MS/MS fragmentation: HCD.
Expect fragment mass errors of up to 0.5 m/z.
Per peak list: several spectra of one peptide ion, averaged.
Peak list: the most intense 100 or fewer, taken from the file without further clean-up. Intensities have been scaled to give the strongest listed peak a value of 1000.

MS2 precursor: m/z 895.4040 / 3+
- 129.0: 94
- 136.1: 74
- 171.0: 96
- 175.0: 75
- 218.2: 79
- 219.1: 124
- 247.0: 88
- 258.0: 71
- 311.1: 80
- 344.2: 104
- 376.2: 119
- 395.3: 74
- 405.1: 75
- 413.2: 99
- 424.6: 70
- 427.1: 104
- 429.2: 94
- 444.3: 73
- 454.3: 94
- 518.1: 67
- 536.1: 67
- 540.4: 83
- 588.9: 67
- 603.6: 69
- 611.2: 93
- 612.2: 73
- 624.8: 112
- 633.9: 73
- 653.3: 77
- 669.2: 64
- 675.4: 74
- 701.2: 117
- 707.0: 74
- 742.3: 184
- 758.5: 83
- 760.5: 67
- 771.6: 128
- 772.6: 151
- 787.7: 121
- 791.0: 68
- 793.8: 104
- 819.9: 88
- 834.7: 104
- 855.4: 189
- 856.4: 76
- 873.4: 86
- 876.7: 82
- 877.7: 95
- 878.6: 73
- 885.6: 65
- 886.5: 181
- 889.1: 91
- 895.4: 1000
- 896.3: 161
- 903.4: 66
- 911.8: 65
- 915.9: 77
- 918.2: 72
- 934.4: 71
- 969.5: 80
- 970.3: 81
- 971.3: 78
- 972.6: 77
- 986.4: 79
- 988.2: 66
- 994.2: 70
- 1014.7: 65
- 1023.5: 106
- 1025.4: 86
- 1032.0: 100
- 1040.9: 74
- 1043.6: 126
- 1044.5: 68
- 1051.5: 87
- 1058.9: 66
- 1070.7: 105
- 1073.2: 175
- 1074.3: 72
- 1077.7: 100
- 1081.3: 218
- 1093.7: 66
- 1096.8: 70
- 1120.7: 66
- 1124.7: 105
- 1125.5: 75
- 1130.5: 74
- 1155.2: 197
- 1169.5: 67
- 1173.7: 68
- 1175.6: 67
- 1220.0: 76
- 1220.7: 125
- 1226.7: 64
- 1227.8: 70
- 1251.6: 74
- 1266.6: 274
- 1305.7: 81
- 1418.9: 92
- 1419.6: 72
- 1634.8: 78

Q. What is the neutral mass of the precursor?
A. A neutral mass of 2683.190 Da follows from (m/z − 1.00728) × 3.

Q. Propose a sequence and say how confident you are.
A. DMEFVQYHPTGLPGSGILMTEGC(+45.99)R
P(correct): 0.99
Also possible: none found

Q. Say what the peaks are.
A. y1+ +R = 175.0 | y5+ = 611.2 | y6+ +M = 742.3 | y7+ +L = 855.4 | y9+ +GI = 1025.4 | y11+ +GS = 1169.5 | y12+ +P = 1266.6 | y12++ = 633.9 | y16+ = 1634.8 | y17++ +H = 886.5 | y19++ +QY = 1032.0 | y20++ +V = 1081.3 | y21++ +F = 1155.2 | y22++ +E = 1220.0 | b2+ +DM = 247.0 | b3+ +E = 376.2 | b11+ = 1305.7 | b11++ = 653.3 | b13++ +LP = 758.5 | b17++ = 915.9 | y15-H2O++ = 760.5 | b9-NH3+ = 1130.5 | a2+ = 219.1 | b10++ or y12-H2O++ = 624.8 | immonium Y = 136.1 | y7+ isotope = 856.4

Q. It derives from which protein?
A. Fumarate reductase flavoprotein subunit (frdA, P00363), residues 226 to 249.